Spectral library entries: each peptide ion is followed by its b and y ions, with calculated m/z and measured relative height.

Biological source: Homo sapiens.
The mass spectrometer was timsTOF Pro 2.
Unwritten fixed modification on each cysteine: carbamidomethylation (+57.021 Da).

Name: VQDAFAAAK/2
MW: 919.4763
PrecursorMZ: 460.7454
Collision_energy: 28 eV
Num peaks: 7
289.19 49 y3
343.16 58 b3
360.22 58 y4
507.29 61 y5
578.33 51 y6
693.36 100 y7
821.42 64 y8

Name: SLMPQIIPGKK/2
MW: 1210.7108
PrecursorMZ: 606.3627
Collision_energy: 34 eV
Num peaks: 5
542.37 91 y5
655.45 70 y6
670.36 92 b6
880.56 90 y8
1011.60 100 y9

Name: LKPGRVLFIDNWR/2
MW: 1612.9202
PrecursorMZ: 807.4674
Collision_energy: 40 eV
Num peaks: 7
242.19 100 b2
651.43 49 b6
850.42 50 y6
963.50 85 y7
1062.57 80 y8
1275.70 6 y10
1372.75 61 y11

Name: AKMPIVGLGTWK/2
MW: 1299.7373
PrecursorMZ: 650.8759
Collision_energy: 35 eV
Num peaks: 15
200.14 22 b2
331.18 32 b3
333.19 26 y2
434.24 30 y3
491.26 13 y4
541.32 16 b5
604.35 17 y5
640.39 15 b6
661.37 32 y6
760.44 43 y7
867.51 13 b9
873.52 21 y8
970.57 100 y9
1101.61 20 y10
1154.64 13 b11